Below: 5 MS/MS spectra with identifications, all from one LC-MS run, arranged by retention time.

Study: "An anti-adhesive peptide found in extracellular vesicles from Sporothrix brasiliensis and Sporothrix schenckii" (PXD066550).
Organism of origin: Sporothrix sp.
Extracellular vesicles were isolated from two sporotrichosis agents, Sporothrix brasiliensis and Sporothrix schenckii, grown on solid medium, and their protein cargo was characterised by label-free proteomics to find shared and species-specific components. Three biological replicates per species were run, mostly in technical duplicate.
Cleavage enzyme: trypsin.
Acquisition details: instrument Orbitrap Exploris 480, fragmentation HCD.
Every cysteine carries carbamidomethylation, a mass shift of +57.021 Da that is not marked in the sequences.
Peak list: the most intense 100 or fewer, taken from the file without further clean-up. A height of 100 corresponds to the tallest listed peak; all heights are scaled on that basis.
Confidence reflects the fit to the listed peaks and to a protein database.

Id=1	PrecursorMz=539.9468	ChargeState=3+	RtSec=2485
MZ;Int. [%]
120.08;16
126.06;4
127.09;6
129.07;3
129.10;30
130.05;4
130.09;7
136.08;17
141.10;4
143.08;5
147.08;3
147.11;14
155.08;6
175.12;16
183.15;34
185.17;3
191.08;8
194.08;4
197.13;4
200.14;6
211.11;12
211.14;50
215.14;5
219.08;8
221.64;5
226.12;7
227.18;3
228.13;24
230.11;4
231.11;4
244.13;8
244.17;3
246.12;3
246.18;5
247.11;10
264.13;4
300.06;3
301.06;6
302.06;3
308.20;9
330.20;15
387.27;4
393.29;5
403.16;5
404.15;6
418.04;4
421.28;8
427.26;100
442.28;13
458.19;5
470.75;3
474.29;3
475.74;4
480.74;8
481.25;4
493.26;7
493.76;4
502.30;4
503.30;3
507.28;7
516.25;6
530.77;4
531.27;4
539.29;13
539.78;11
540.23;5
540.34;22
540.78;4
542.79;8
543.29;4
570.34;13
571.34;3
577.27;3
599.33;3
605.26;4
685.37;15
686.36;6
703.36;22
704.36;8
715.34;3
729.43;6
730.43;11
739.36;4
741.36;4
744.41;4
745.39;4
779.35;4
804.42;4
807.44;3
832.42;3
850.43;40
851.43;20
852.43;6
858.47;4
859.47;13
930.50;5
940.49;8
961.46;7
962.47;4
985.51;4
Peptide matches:
1) QYELVGDKDGAPVAR (confidence 0.99)
Assigned peaks: 136.08 (imm Y), 175.12 (y1), 685.37 (y7), 570.34 (y6), 442.28 (y4), 542.79 (y11++), 493.26 (y10++), 516.25 (b4-H2O), 404.15 (b3-NH3), 221.64 (y4++), 403.16 (b3-H2O), 264.13 (a2), 985.51 (y10), 745.39 (y14++), 493.76 (y10++ iso1), 543.29 (y11++ iso1), 599.33 (y12++), 571.34 (y6 iso1)

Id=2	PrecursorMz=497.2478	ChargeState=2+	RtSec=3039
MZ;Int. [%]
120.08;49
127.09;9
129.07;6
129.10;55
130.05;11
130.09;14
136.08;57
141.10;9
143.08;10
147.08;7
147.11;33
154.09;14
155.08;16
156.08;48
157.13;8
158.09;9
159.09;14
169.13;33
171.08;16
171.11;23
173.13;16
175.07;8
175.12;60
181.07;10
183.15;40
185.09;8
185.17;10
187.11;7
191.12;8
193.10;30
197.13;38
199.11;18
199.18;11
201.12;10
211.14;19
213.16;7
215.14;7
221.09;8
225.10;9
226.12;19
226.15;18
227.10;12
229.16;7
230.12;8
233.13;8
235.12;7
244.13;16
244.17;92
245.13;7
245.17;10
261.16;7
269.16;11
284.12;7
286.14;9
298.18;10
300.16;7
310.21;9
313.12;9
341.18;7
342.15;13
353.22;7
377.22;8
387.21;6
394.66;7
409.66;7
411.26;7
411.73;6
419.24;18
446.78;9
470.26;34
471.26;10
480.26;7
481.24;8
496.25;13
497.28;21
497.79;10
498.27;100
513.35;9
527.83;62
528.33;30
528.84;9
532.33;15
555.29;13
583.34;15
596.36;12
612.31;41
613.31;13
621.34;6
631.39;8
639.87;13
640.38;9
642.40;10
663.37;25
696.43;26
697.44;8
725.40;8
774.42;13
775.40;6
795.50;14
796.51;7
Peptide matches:
1) DSQMILMR (confidence 0.90)
Assigned peaks: 175.12 (y1), 663.37 (y5), 419.24 (y3), 532.33 (y4), 158.09 (y1-NH3), 313.12 (b3-H2O), 175.07 (a2)
Probable co-eluting peptide: TPVLLPEPK (2+, m/z 497.30): 147.11 (y1), 199.11 (b2), 244.17 (y2), 298.18 (b3), 470.26 (y4), 583.34 (y5), 696.43 (y6), 795.50 (y7)

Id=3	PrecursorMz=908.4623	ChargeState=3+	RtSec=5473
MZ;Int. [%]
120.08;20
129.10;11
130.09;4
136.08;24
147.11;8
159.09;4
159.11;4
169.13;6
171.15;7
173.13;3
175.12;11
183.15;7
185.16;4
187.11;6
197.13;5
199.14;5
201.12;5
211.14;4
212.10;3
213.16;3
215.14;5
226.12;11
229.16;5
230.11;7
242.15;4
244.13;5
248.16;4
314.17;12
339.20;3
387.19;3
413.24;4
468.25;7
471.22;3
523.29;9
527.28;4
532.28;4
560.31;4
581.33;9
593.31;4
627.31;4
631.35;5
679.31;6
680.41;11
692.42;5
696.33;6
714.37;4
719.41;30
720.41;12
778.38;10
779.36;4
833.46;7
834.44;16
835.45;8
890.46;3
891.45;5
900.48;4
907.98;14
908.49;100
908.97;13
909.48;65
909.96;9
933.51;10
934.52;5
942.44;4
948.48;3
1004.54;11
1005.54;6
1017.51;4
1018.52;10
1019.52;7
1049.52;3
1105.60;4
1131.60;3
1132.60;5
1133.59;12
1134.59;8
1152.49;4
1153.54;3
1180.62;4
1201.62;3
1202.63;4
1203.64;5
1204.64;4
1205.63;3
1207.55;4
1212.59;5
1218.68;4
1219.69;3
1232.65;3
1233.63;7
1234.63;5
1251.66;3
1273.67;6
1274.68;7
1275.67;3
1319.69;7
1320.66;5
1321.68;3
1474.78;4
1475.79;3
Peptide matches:
1) VVDVFAM[Oxidation]PQSGTGVSVEAVDPVFQTK (confidence 0.99)
Assigned peaks: 719.41 (y6), 120.08 (imm F), 834.44 (y7), 1133.59 (y10), 314.17 (b3), 720.41 (y6 iso1), 1004.54 (y9), 226.12 (internal GVS-H2O), 129.10 (y1-H2O), 778.38 (b7), 933.51 (y8), 523.29 (y4), 147.11 (y1), 835.45 (y7 iso1), 1134.59 (y10 iso1), 171.15 (a2), 1319.69 (y12), 1005.54 (y9 iso1), 631.35 (b6), 199.14 (b2), 244.13 (internal GVS), 413.24 (b4), 248.16 (y2), 130.09 (y1-NH3), 560.31 (b5), 1232.65 (y11), 387.19 (internal SVEA), 471.22 (internal PQSGT)

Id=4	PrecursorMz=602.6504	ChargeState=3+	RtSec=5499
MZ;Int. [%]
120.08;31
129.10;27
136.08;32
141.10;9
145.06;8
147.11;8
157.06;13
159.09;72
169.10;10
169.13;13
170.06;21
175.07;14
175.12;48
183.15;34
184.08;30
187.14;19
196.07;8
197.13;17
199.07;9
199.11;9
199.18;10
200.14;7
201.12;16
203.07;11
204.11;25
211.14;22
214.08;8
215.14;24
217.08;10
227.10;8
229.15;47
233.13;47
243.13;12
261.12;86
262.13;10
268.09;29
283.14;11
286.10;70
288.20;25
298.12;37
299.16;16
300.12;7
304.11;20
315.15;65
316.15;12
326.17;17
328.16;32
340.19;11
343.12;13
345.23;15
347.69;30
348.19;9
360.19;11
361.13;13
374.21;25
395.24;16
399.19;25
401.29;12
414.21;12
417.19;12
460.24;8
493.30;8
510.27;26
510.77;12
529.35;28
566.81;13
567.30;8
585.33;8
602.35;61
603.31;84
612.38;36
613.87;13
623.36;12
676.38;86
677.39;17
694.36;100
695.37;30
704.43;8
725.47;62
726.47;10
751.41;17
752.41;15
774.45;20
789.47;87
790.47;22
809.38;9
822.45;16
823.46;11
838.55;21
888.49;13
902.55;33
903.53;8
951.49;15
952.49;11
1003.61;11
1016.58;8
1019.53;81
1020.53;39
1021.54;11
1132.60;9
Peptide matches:
1) WQVPYLPLDPHDIGR (confidence 0.99)
Assigned peaks: 694.36 (y6), 1019.53 (y9), 159.09 (imm W), 315.15 (b2), 175.12 (y1), 1020.53 (y9 iso1), 298.12 (b2-NH3), 136.08 (imm Y), 347.69 (y6++), 695.37 (y6 iso1), 510.27 (y9++), 374.21 (internal PYL), 326.17 (internal PLD), 299.16 (y5++), 345.23 (y3), 566.81 (y10++), 316.15 (b2 iso1), 510.77 (y9++ iso1), 414.21 (b3), 360.19 (internal VPY), 1021.54 (y9 iso2), 809.38 (y7), 348.19 (y6++ iso1), 1132.60 (y10)

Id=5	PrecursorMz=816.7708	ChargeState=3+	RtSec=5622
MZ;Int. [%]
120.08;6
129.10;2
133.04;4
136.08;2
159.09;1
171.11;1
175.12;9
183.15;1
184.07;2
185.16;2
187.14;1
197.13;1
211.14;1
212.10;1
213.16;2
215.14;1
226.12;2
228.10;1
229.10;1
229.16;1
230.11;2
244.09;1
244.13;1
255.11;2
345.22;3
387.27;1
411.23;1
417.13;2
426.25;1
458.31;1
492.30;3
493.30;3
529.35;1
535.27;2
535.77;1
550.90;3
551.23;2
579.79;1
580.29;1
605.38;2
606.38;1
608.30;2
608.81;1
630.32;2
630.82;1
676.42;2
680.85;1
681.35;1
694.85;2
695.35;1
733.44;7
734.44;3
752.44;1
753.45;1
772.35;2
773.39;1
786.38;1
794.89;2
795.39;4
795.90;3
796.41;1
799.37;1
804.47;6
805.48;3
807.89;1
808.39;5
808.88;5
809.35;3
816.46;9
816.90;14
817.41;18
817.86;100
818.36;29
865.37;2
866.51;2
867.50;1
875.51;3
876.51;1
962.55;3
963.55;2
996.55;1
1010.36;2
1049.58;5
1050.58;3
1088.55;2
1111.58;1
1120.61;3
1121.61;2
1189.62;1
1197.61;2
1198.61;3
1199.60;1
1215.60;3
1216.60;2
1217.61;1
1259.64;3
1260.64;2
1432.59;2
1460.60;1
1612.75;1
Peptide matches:
1) IVTENNFPTAAGLASSAAGFAALVR (confidence 0.99)
Assigned peaks: 175.12 (y1), 733.44 (y7), 804.47 (y8), 120.08 (imm F), 1049.58 (y11), 1120.61 (y12), 875.51 (y9), 1050.58 (y11 iso1), 1215.60 (b12), 1198.61 (b12-H2O iso1), 962.55 (y10), 805.48 (y8 iso1), 734.44 (y7 iso1), 1197.61 (b12-H2O), 185.16 (a2), 1121.61 (y12 iso1), 676.42 (y6), 1216.60 (b12 iso1), 213.16 (b2), 963.55 (y10 iso1), 230.11 (internal SAA), 226.12 (internal TAA-H2O), 876.51 (y9 iso1), 244.13 (internal TAA), 458.31 (y4), 529.35 (y5), 1217.61 (b12 iso2), 212.10 (internal SAA-H2O), 387.27 (y3)